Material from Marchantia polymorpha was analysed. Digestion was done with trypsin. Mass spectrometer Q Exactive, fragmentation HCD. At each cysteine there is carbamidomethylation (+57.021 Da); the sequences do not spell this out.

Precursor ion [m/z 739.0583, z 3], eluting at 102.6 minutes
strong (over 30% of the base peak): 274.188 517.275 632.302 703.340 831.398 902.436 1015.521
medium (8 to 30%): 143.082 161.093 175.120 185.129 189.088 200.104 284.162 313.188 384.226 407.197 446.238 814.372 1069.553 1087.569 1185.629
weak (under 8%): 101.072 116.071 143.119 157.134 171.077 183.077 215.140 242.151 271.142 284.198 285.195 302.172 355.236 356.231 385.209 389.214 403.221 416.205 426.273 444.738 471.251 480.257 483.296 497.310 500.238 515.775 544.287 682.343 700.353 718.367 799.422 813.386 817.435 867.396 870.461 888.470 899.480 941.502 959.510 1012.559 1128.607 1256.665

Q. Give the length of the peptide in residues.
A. 23 residues.

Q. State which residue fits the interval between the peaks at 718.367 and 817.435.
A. For a gap of 99.068, the match is valine (V), with residue mass 99.068.

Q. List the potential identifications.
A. STLTDSLVAAAGIIAQADAGDVR, 99%

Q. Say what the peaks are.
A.
y1	175.120
y2	274.188
y3	389.214
y4	446.238
y5	517.275
y6	632.302
y7	703.340
y8	831.398
y8 2+	416.205
y9	902.436
y10	1015.521
y11	1128.607
y12	1185.629
y13	1256.665
b2	189.088
b3	302.172
b4	403.221
b7	718.367
b8	817.435
b9	888.470
b10	959.510
b12	1087.569
y8-H2O	813.386
y8-NH3	814.372
y8-H2O 2+	407.197
b2-H2O	171.077
b3-H2O	284.162
b4-H2O	385.209
b5-H2O	500.238
b7-H2O	700.353
b8-H2O	799.422
b9-H2O	870.461
b10-H2O	941.502
b12-H2O	1069.553
a2	161.093
int(AA)	143.082
int(IA-CO)	157.134
int(IA)	185.129
int(AQ)	200.104
int(TL)	215.140
int(VAA)	242.151
int(AQA)	271.142
int(LVA)	284.198
int(IAQ)	313.188
int(LVAA)	355.236
int(IAQA)	384.226
int(IIAQ)	426.273
immonium Q	101.072

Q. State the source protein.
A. Tr-type G domain-containing protein (AXG93_1040s1360, A0A176VGF7), residues 33 to 55.

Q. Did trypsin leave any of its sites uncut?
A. None present.

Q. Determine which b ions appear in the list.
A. b2, b3, b4, b7, b8, b9, b10 and b12.